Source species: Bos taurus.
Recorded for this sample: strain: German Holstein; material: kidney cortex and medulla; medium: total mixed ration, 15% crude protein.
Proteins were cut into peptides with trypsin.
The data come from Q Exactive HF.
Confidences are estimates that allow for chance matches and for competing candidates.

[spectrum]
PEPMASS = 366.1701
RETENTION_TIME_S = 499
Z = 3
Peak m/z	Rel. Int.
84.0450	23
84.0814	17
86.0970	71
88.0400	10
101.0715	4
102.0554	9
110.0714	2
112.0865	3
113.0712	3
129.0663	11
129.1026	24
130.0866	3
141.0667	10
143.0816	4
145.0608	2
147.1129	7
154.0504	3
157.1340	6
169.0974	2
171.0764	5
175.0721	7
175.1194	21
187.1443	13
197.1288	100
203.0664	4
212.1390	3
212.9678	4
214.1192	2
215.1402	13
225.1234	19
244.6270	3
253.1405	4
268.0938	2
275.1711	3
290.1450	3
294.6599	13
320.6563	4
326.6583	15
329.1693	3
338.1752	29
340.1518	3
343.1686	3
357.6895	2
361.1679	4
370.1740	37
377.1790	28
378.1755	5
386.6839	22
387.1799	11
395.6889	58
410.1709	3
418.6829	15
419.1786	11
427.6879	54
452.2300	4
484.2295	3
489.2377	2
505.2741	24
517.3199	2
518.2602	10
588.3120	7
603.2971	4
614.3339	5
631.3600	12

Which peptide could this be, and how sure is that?
#1 ELDSM(ox)KSDR (99%)

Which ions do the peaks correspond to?
L/I immonium = 86.0970, y7-CH4SO++ = 395.6889, y7++ = 427.6879, y6++ = 370.1740, y6-CH4SO++ = 338.1752, y3 = 377.1790, y4 = 505.2741, E-H2O immonium = 84.0450, y1 = 175.1194, b2-H2O = 225.1234, K-NH3 immonium = 84.0814, y7-H2O++ = 418.6829, y5++ = 326.6583, a2 = 215.1402, y5-CH4SO++ = 294.6599, y7-NH3++ = 419.1786, D immonium = 88.0400, a1 = 102.0554, int. DS-CO = 175.0721, y5-CH4SO = 588.3120, y4++ = 253.1405, y6-H2O++ = 361.1679, int. DS = 203.0664, y8-CH4SO++ = 452.2300, b3-H2O = 340.1518, y2 = 290.1450, y8++ = 484.2295, y4-NH3++ = 244.6270, R-NH3 immonium = 112.0865

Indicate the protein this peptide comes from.
D-beta-hydroxybutyrate dehydrogenase, mitochondrial (BDH1, Q02337), residues 98 to 106.

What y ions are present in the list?
y1, y2, y3, y4, y5, y6, y7 and y8.

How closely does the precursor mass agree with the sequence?
Calc. m/z 366.1695, error +1.7 ppm.

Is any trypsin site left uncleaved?
Count: 1. Location: after K6.